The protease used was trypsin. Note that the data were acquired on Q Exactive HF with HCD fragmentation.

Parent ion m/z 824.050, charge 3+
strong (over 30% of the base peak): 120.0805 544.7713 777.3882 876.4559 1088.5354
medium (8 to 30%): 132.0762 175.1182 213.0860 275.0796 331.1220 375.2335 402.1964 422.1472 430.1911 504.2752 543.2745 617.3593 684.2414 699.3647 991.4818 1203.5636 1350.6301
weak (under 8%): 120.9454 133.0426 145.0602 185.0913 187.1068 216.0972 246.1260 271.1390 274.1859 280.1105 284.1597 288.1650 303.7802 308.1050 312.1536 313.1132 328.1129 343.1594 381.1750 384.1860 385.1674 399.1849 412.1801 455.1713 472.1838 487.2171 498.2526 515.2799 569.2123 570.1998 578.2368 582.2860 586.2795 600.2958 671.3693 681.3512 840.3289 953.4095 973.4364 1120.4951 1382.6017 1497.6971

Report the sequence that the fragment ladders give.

With m/z 824.050 and charge 3+, the precursor has a neutral mass of 2469.128 Da.

From the C-terminus, the y series, with water plus one proton (19.018) as its origin:
y1 175.1182: +156.1004 = R
y2 274.1859: +99.0677 = V
y3 375.2335: +101.0476 = T
y4 504.2752: +129.0417 = E
y5 617.3593: +113.0841 = L/I
y6 777.3882: +160.0289 = C(+57.02)
y7 876.4559: +99.0677 = V
y8 991.4818: +115.0259 = D
y9 1088.5354: +97.0536 = P
y10 1203.5636: +115.0282 = D
y11 1350.6301: +147.0665 = F
y12 1497.6971: +147.0670 = F
Taking the last y ion from MH+ leaves 972.44 = a gap (residues unknown)

b series, N-terminal end first, starting from the mass of a proton (1.007):
b2 145.0602: +144.0529 = a gap that fits G + S (order open)
b3 216.0972: +71.0370 = A
b4 331.1220: +115.0248 = D
b5 430.1911: +99.0691 = V
b6 543.2745: +113.0834 = L/I
b7 600.2958: +57.0213 = G
b8 699.3647: +99.0689 = V
b10 973.4364: +274.0717 = a gap that fits C(+57.02) + N (order open)
b11 1120.4951: +147.0587 = F
b13 1382.6017: +262.1066 = a gap that fits D + F (order open)

Sequence with mass gaps: [144.0529 Da]ADVLGV[274.0717 Da]FFDPDVC[Carbamidomethyl]LETVR. L stands for leucine or isoleucine, which have the same mass.

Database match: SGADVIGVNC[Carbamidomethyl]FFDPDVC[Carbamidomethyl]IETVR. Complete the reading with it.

Gap 144.0529 -> SG (144.053)
Gap 274.0717 -> NC[Carbamidomethyl] (274.074)
Total: 2469.130 Da calculated, 2469.128 Da from the precursor.

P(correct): 99%
What each peak is: y9 = 1088.5354 | y6 = 777.3882 | imm(F) = 120.0805 | y9^2 = 544.7713 | y7 = 876.4559 | b5 = 430.1911 | y10 = 1203.5636 | int DP = 213.0860 | b4 = 331.1220 | y4 = 504.2752 | y5 = 617.3593 | int NC[Carbamidomethyl] = 275.0796 | y8 = 991.4818 | y11 = 1350.6301 | a5 = 402.1964 | int NC[Carbamidomethyl]F = 422.1472 | y3 = 375.2335 | y1 = 175.1182 | b6 = 543.2745 | b8 = 699.3647 | b5-18 = 412.1801 | y12 = 1497.6971 | b7 = 600.2958 | b10 = 973.4364 | int DPD = 328.1129 | b4-18 = 313.1132 | imm(C(cam)) = 133.0426 | int DP-28 = 185.0913 | int C[Carbamidomethyl]FFD = 570.1998 | b2 = 145.0602 | b7-18 = 582.2860 | int PDV = 312.1536 | b3 = 216.0972 | int C[Carbamidomethyl]F-28 = 280.1105 | int C[Carbamidomethyl]F = 308.1050 | b8-18 = 681.3512 | int GADV = 343.1594 | int GVN = 271.1390 | y2 = 274.1859 | a8 = 671.3693 | int NC[Carbamidomethyl]FF = 569.2123 | b13 = 1382.6017 | a6 = 515.2799 | int PDVC[Carbamidomethyl] = 472.1838 | int C[Carbamidomethyl]FF = 455.1713 | b11 = 1120.4951